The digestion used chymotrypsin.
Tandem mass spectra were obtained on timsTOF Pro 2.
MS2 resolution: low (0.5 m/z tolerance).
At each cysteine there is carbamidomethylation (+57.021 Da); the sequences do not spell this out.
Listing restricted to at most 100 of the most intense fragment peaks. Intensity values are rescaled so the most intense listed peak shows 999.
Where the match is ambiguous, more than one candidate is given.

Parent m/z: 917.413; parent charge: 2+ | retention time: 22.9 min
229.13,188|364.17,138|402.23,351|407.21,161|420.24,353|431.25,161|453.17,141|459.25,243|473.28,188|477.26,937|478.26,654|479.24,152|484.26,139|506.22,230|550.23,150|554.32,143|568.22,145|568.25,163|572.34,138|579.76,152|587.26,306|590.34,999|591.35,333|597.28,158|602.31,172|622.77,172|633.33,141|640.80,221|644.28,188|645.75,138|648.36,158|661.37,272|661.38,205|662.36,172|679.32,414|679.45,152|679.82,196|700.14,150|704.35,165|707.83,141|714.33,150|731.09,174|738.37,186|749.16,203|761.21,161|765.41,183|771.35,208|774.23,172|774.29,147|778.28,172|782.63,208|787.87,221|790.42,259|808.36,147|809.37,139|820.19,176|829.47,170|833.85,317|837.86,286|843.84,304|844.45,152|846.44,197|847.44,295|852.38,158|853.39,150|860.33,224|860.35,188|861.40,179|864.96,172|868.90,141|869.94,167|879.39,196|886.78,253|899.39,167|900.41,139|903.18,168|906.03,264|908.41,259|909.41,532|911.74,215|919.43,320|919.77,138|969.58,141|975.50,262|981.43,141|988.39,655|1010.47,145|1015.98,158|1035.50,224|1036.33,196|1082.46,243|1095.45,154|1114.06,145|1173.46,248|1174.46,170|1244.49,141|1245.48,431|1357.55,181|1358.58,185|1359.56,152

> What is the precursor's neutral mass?
That works out to 1832.811 Da: (m/z − 1.00728) × 2.

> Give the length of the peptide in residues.
It contains 20 residues.

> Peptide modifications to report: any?
Yes. Reportable: acetylation on the N-terminus.

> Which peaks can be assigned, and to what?
420.24 y5 | 477.26 y6 | 590.34 y7 | 661.37 y8 | 846.44 y11 | 229.13 b2 | 587.26 b5 | 644.28 b6 | 860.33 b8 | 988.39 b9 | 1173.46 b12 | 1244.49 b13 | 1357.55 b14 | 679.32 b14 2+ | 402.23 y5-H2O | 459.25 y6-H2O | 572.34 y7-H2O | 714.33 b7-NH3 | 908.41 precursor-H2O 2+ | 591.35 y7 M+1 | 1174.46 b12 M+1 | 1358.58 b14 M+1

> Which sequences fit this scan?
(ac)-ADRDSGSEQGGAALGSGGSL - 99%

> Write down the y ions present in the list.
y5, y6, y7, y8 and y11.